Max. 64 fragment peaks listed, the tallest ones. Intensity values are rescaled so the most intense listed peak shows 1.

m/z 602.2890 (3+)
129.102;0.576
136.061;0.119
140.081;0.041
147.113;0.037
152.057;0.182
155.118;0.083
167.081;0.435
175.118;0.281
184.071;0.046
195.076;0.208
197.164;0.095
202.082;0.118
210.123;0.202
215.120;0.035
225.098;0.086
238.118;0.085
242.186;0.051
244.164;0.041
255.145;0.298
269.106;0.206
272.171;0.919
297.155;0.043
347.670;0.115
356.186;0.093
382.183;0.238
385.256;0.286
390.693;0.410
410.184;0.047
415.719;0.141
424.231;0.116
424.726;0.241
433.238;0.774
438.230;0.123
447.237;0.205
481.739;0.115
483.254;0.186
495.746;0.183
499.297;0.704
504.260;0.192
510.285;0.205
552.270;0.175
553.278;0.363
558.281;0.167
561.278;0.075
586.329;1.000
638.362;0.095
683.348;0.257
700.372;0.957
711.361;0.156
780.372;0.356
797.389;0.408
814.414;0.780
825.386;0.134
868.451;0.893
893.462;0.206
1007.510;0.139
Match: KLMHSNS[Phospho]LNNSNIPR
Certainty: 65%
Other contenders: KLMHS[Phospho]NSLNNSNIPR, 30%
Too few site-determining ions to place the modification firmly.
Protein: 3',5'-cyclic-AMP phosphodiesterase 4A (PDE4A, P27815)
Organism: Homo sapiens
Neutral mass: 1803.845 Da
Fragment matches for the first candidate: y5 = 586.329, y6 = 700.372, y2 = 272.171, y7 = 814.414, y4 = 499.297, b7-H3PO4++ = 390.693, y7-NH3 = 797.389, y2-NH3 = 255.145, y3 = 385.256, y1 = 175.118, y6-NH3 = 683.348, int. MH = 269.106, b8-H3PO4 = 893.462, b8-H3PO4++ = 447.237, b4 = 510.285, b9-H3PO4++ = 504.260, b6 = 711.361, b9-H3PO4 = 1007.510, int. SN = 202.082, b6-NH3++ = 347.670, b6++ = 356.186, int. HS = 225.098, b10-H3PO4++ = 561.278, b2 = 242.186, int. SN-H2O = 184.071

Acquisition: Sample: Homo sapiens. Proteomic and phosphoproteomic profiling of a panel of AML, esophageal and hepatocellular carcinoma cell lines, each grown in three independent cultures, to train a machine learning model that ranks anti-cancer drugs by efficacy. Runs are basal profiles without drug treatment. Sample conditions: material: cancer cell line. Peptides were generated by digestion with trypsin. MS instrument: Q Exactive Plus.